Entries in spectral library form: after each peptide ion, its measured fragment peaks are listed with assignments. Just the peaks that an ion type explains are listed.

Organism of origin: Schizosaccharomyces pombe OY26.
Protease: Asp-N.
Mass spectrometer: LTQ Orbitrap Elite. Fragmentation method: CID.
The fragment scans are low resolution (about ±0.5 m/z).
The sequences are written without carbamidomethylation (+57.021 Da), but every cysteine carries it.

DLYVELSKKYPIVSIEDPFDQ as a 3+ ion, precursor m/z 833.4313
506.13 <9> y4
621.21 <9> y5
725.79 <10> b12(2+)
733.39 <3> b6
750.24 <3> y6
775.21 <34> b13(2+)
939.80 <30> b16(2+) or y16(2+)
950.50 <61> y8
951.59 <8> y8 13C
997.30 <80> b17(2+)
1004.83 <11> y17(2+)
1054.53 <8> y18(2+)
1119.51 <75> b19(2+)
1176.84 <100> b20(2+)
1259.57 <3> y11
1260.46 <3> y11 13C
Conf.: very high, 99%

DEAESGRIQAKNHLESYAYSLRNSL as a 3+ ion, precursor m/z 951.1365
689.44 <36> y6
690.52 <14> y6 13C
718.98 <49> b13(2+)
775.31 <17> b14(2+)
833.88 <11> y14(2+)
852.50 <56> y7
853.49 <33> y7 13C
858.43 <35> b8
870.16 <37> y23(3+)
907.76 <84> b24(3+)
923.48 <77> y8
924.49 <36> y8 13C
986.39 <26> b9
987.37 <16> b9 13C
1000.56 <16> b18(2+)
1057.50 <25> b10
1086.51 <45> y9
1087.55 <23> y9 13C
1156.59 <13> y10-17
1173.54 <86> y10
1174.63 <40> y10 13C
1182.21 <13> b21(2+)
1185.58 <38> b11
1186.58 <30> b11 13C
1284.61 <13> y11-18
1299.59 <12> b12
1302.57 <100> y11
1303.69 <68> y11 13C
1415.72 <31> y12
1416.74 <22> y12 13C
1552.69 <12> y13
1553.79 <12> y13 13C
Conf.: very high, 99%

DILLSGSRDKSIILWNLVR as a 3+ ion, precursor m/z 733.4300
229.11 <13> b2
342.35 <19> b3
501.39 <20> y4
657.71 <26> y17(3+)
678.77 <16> y11(2+)
687.47 <77> y5
688.48 <30> y5 13C
695.37 <14> y18(3+)
800.56 <73> y6
801.54 <38> y6 13C
829.38 <51> y14(2+)
842.61 <7> b8
913.65 <44> y7
929.41 <100> y16(2+)
1026.72 <12> y8
1085.57 <9> b10
1113.67 <11> y9
Conf.: very high, 99%

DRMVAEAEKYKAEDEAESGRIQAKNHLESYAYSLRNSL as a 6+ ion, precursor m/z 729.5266
489.42 <21> y4
573.45 <16> b5
602.50 <44> y5
661.45 <37> b11(2+)
689.42 <96> y6
696.90 <23> b12(2+)
702.14 <100> b6
852.54 <90> y7
853.54 <57> y7 13C
902.49 <30> b8
923.51 <39> y8
924.53 <25> y8 13C
1027.02 <33> b18(2+)
Conf.: very high, 99%

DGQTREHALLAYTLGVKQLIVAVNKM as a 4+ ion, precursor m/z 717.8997
392.23 <19> y3
412.80 <33> b7(2+)
448.42 <100> b8(2+)
561.55 <73> b10(2+)
597.11 <80> b11(2+)
661.53 <68> y6
662.40 <33> y6 13C
678.67 <38> b12(2+)
729.26 <18> b13(2+)
774.63 <25> y7
775.54 <10> y7 13C
776.59 <34> b14-18(2+)
824.47 <16> b7
839.45 <55> y15(2+)
887.48 <16> y8
931.10 <27> y17(2+)
1008.48 <9> b9
1015.68 <11> y9
1023.42 <31> y19(2+)
Conf.: very high, 99%